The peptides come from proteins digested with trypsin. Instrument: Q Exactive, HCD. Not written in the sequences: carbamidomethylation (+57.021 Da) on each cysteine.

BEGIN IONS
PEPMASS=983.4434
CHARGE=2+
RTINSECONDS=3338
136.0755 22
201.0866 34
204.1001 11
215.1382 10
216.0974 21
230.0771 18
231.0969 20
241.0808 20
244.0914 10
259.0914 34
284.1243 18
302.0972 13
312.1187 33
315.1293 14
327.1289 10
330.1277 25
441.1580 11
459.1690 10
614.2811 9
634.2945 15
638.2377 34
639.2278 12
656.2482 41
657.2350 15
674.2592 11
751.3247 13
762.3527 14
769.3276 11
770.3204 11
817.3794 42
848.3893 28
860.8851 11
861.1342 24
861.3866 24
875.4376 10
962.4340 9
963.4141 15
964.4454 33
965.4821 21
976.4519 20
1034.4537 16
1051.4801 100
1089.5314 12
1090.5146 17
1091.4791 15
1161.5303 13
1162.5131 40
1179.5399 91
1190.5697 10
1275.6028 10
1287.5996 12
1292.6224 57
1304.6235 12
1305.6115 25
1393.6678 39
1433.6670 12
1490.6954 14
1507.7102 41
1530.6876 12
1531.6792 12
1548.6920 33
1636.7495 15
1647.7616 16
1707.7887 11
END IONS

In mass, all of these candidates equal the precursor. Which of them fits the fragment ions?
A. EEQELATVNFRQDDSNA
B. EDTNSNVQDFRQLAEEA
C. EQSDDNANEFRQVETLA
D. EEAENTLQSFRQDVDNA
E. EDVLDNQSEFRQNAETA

(D)
How many b and y ions does each candidate match? 4 for A, 0 for B, 0 for C, 18 for D and 0 for E.

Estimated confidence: 0.99
Annotated peaks:
- 201.0866: internal EA
- 204.1001: y(2)
- 215.1382: internal TL
- 216.0974: internal NT
- 230.0771: internal DN
- 231.0969: a(2)
- 241.0808: b(2)-H2O
- 244.0914: internal EN
- 259.0914: b(2)
- 302.0972: y(3)-NH3
- 312.1187: b(3)-H2O
- 315.1293: internal AEN
- 330.1277: b(3)
- 441.1580: b(4)-H2O
- 459.1690: b(4)
- 656.2482: b(6)-H2O
- 657.2350: b(6)-NH3
- 674.2592: b(6)
- 769.3276: b(7)-H2O
- 770.3204: b(7)-NH3
- 817.3794: y(7)
- 964.4454: y(8)
- 1034.4537: y(9)-NH3
- 1051.4801: y(9)
- 1161.5303: y(10)-H2O
- 1162.5131: y(10)-NH3
- 1179.5399: y(10)
- 1275.6028: y(11)-NH3
- 1287.5996: b(11)-H2O
- 1292.6224: y(11)
- 1305.6115: b(11)
- 1393.6678: y(12)
- 1433.6670: b(12)
- 1490.6954: y(13)-NH3
- 1507.7102: y(13)
- 1530.6876: b(13)-H2O
- 1531.6792: b(13)-NH3
- 1548.6920: b(13)
- 1636.7495: y(14)
- 1647.7616: b(14)
- 1707.7887: y(15)